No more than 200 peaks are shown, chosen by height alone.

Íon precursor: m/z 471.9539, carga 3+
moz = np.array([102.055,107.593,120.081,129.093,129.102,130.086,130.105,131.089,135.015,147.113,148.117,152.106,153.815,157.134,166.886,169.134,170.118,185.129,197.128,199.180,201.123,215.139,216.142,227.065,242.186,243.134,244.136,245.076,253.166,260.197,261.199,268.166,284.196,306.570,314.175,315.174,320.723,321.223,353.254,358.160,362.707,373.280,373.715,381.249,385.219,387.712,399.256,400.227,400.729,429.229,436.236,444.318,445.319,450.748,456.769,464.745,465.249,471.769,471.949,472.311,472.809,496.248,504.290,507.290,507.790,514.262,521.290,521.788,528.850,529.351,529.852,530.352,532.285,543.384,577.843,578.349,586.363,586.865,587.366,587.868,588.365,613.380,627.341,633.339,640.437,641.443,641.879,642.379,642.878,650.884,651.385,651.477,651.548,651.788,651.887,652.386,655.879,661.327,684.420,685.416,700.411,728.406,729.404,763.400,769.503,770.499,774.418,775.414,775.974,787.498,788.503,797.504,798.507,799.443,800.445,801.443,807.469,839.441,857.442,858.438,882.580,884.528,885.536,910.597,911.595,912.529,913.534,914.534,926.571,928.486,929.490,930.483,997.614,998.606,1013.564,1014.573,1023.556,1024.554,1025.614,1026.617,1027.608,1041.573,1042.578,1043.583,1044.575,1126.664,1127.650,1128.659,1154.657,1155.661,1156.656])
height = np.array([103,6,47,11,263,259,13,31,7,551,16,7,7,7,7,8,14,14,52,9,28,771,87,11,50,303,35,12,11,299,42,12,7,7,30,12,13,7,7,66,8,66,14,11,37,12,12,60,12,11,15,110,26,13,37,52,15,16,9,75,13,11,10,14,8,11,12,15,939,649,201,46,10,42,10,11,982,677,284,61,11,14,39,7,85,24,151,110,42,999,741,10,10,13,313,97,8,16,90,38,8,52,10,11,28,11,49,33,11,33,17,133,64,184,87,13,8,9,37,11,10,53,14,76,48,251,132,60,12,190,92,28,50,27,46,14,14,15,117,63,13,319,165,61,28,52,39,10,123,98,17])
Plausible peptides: {"LEDIRFPVALIK": "very high, 99%"}
Cleavages seen: 10 of 11
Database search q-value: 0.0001
Source protein: Ribulose bisphosphate carboxylase large chain (cbbL, P54205)
Organism: Synechocystis sp.
Order not fixed by the main ion series: I4-R5
Peak assignments:
y1 147.113
y2 260.197
y3 373.280
y4 444.318
y5 543.384
y6 640.437
y6++ 320.723
y9++ 528.850
y10++ 586.363
y11++ 650.884
b2 243.134
b3 358.160
b5 627.341
b5++ 314.175
b6 774.418
b6++ 387.712
b7++ 436.236
b9 1041.573
b9++ 521.290
b10 1154.657
y1-H2O 129.102
y1-NH3 130.086
y2-H2O 242.186
y10-NH3++ 577.843
y11-H2O++ 641.879
b9-H2O 1023.556
b9-NH3 1024.554
a2 215.139
a10 1126.664
precursor+++ 471.949
int. AL-CO 157.134
int. PV-CO 169.134
int. AL 185.129
int. PV 197.128
int. ED-H2O 227.065
int. ED 245.076
int. PVA 268.166
int. VAL 284.196
int. PVAL 381.249
int. DIR 385.219
int. EDIR 514.262
int. DIRF 532.285
Imm-E 102.055
Imm-F 120.081
y1-H2O M+1 130.105
y1-NH3 M+1 131.089
y1 M+1 148.117
a2 M+1 216.142
b2 M+1 244.136
y2 M+1 261.199
y6++ M+1 321.223
y4 M+1 445.319
b9++ M+1 521.788
y9++ M+1 529.351
y9++ M+2 529.852
y9++ M+3 530.352
y10-NH3++ M+1 578.349
y10++ M+1 586.865
y10++ M+2 587.366
y10++ M+3 587.868
y6 M+1 641.443
y11-H2O++ M+1 642.379
y11-H2O++ M+2 642.878
y11++ M+1 651.385
b6 M+1 775.414
b9 M+1 1042.578
b9 M+2 1043.583
b10 M+1 1155.661
b10 M+2 1156.656

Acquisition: The sample originates from Synechocystis sp. PCC 6803 substr. GT-S. The study aims to model the structure of the cyanobacterial phycobilisome core and its coupling to the photosystems. Isolated phycobilisome core preparations were cross-linked with an isotope-coded cross-linker, and the cross-links were identified by mass spectrometry. The cross-link restraints were combined with homology modeling. Sample details: treatment: BS3 chemical cross-linking. Peptides were produced with trypsin as the protease. Spectra from Q Exactive HF.